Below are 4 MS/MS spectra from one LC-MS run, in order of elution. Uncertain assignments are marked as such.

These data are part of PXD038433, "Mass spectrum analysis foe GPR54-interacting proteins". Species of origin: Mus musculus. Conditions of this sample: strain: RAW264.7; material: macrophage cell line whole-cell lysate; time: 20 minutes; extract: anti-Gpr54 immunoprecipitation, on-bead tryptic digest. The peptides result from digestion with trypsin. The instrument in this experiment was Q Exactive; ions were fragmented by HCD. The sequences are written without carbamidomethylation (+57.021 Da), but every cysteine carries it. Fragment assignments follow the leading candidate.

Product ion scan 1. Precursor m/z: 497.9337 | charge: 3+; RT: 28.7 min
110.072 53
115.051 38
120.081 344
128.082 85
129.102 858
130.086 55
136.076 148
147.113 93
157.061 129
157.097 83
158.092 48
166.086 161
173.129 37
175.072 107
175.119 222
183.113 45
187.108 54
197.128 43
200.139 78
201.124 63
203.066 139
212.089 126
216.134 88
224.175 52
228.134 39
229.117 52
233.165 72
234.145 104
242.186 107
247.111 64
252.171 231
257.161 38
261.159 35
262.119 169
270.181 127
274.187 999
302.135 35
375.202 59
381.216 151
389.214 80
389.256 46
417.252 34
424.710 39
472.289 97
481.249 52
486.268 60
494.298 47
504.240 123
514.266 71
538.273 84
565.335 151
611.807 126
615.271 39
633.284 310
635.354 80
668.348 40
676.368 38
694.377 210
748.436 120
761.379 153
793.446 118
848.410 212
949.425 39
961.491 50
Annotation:
  120.081 immonium F
  129.102 a1
  157.097 b1
  158.092 y1-NH3
  173.129 int(LS-CO)
  175.119 y1
  183.113 int(LS-H2O)
  200.139 int(NL-CO)
  201.124 int(LS)
  216.134 int(SK)
  228.134 int(NL)
  233.165 int(LF-CO)
  242.186 a2
  252.171 b2-H2O
  257.161 y2-NH3
  261.159 int(LF)
  262.119 int(FN)
  270.181 b2
  274.187 y2
  375.202 int(LFN)
  389.214 y3
  389.256 a3
  417.252 b3
  424.710 y7²⁺
  481.249 y8²⁺
  486.268 b8-NH3²⁺
  504.240 y4
  514.266 b4-NH3
  538.273 y9²⁺
  611.807 y10²⁺
  615.271 y5-H2O
  633.284 y5
  668.348 y11²⁺
  761.379 y6
  848.410 y7
  961.491 y8
Possible peptides:
1. [Formyl]-KLFNLSKEDDVR (0.85)
Mods: formylation on the N-terminus
Precursor error: +4.3 ppm
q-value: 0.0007
Precursor neutral mass: 1490.779 Da

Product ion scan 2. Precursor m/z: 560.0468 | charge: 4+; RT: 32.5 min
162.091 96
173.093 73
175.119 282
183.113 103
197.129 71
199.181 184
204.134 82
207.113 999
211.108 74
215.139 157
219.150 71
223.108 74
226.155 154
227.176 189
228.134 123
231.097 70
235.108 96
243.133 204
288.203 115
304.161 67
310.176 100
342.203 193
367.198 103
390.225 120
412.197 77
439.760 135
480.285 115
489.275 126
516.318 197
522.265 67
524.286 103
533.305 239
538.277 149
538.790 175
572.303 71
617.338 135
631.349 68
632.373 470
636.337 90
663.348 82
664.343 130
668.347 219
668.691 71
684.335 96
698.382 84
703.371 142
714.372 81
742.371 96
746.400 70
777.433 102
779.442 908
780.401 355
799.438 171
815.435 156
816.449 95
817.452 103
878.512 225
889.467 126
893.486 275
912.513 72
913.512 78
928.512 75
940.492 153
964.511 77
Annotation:
  207.113 a2
  235.108 b2
  304.161 a3
  310.176 y2
  367.198 y3
  480.285 y4
  631.349 y11²⁺
  668.347 y18³⁺
  698.382 y6
  799.438 y7
  889.467 y16²⁺
  912.513 y8
  913.512 y8 M+1
  964.511 b18²⁺
Possible peptides:
1. SFPKDDASKP[Oxidation]VHLTAFLGYK (0.20)
2. SFPKDDASKPVH[Oxidation]LTAFLGYK (0.15)
The site of the modification is ambiguous.
Precursor neutral mass: 2236.158 Da

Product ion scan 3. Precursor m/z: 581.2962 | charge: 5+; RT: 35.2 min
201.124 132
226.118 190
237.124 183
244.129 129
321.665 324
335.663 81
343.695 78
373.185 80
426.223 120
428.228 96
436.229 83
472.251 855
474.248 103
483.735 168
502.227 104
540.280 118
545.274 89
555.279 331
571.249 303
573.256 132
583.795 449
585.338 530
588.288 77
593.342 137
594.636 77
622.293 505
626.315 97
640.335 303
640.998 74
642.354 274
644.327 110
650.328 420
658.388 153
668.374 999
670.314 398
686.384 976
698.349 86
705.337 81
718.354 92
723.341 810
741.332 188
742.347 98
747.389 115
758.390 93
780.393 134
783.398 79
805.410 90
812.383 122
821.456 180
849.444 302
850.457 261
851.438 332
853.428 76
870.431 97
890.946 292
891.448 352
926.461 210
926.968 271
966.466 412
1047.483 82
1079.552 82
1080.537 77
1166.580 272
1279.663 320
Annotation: none made
Possible peptides: unknown
Precursor neutral mass: 2901.445 Da

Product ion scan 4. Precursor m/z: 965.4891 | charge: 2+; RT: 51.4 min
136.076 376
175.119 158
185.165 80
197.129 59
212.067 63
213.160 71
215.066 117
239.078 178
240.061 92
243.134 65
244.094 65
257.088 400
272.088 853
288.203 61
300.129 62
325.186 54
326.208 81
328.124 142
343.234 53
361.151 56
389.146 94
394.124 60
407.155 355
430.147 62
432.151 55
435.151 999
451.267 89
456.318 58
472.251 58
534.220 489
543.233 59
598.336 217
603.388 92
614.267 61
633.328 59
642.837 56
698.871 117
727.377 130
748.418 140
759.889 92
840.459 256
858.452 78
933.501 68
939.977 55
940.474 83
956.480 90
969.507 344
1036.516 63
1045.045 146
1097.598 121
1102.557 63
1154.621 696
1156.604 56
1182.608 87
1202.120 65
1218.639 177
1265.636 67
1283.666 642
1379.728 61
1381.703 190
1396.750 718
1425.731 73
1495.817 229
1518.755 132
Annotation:
  136.076 immonium Y
  175.119 y1
  185.165 int(VL-CO)
  213.160 int(VL)
  215.066 b2
  243.134 int(LE)
  244.094 a3
  272.088 b3
  288.203 y2
  407.155 a4
  435.151 b4
  451.267 y3
  534.220 b5
  598.336 y4
  633.328 y10-H2O²⁺
  698.871 y11²⁺
  727.377 y5
  748.418 y12²⁺
  840.459 y6
  858.452 y14²⁺
  956.480 parent-H2O²⁺
  969.507 y7
  1097.598 y8
  1154.621 y9
  1283.666 y10
  1379.728 y11-NH3
  1396.750 y11
  1495.817 y12
Possible peptides:
1. [Formyl]-ADGYVLEGKELEFYLR (0.90)
Mods: formylation on the N-terminus
Precursor error: +6.0 ppm
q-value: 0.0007
Precursor neutral mass: 1928.964 Da